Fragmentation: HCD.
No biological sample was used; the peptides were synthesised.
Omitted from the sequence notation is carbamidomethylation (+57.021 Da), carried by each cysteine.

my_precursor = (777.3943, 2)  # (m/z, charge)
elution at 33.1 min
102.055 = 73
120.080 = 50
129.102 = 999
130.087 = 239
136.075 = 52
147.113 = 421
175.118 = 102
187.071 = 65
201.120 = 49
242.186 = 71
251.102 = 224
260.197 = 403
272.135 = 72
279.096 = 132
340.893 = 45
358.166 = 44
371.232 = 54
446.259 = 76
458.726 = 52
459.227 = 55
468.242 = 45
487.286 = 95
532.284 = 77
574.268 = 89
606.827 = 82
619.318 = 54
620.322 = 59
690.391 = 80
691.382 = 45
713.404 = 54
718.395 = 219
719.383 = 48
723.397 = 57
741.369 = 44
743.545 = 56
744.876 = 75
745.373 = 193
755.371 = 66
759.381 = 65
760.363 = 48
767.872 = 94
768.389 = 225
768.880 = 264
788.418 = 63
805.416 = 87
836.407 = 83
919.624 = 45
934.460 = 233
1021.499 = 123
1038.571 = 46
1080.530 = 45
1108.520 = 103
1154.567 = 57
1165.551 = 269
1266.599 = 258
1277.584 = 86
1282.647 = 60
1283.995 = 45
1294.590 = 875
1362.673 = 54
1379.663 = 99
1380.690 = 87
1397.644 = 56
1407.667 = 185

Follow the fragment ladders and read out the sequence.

The neutral mass calculated from the precursor m/z 777.3943 and charge 2+ is 1552.774 Da.

With water plus a proton (19.018) as the starting point, the y ladder from the C-terminus reads:
y1 147.113: +128.095 = K
y2 260.197: +113.084 = L/I
y? 446.259: +186.062 = a gap, perhaps W, or A + D, or E + G
y? 620.322: +174.063 = tentatively S + S
y? 836.407: +216.085 = a gap, perhaps D + T, or E + S
y? 1282.647: +446.240 = an unassigned stretch
MH+ minus the last y ion: 271.13 = a gap, perhaps D + R

b ions, from the N-terminus, starting at a proton (1.007):
b2 272.135: +271.128 = a gap, perhaps D + R
b4 532.284: +260.149 = a gap, perhaps F + L/I
b5 619.318: +87.034 = S
b6 718.395: +99.077 = V
b7 805.416: +87.021 = S
b8 934.460: +129.044 = E
b9 1021.499: +87.039 = S
b10 1108.520: +87.021 = S
b11 1165.551: +57.031 = G
b12 1294.590: +129.039 = E
b13 1407.667: +113.077 = L/I
From the last b ion to the whole peptide (MH+ - H2O): 128.10 = K

Partial sequence: (271.128 Da)(260.149 Da)SVSESSGELK. L = Leu or Ile.

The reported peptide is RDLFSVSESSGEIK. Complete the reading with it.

271.128: RD, 271.128 by calculation
260.149: LF, 260.152 by calculation
Calculated mass 1552.773 Da; observed 1552.774 Da.

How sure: 99%
Peak labels:
y(1)+: 147.113
y(2)+: 260.197
y(4)+: 446.259
y(6)+: 620.322
y(8)+: 836.407
y(9)++: 468.242
y(12)+: 1282.647
b(2)+: 272.135
b(4)+: 532.284
b(5)+: 619.318
b(6)+: 718.395
b(7)+: 805.416
b(8)+: 934.460
b(9)+: 1021.499
b(10)+: 1108.520
b(11)+: 1165.551
b(12)+: 1294.590
b(13)+: 1407.667
y(1)-H2O+: 129.102
y(1)-NH3+: 130.087
y(2)-H2O+: 242.186
y(3)-H2O+: 371.232
y(13)-H2O+: 1379.663
b(8)-H2O++: 458.726
b(8)-NH3++: 459.227
b(11)-H2O++: 574.268
b(12)-NH3+: 1277.584
a(6)+: 690.391
a(10)+: 1080.530
a(12)+: 1266.599
parent-H2O++: 768.389
parent-NH3++: 768.880
int(GE): 187.071
immonium E: 102.055
immonium F: 120.080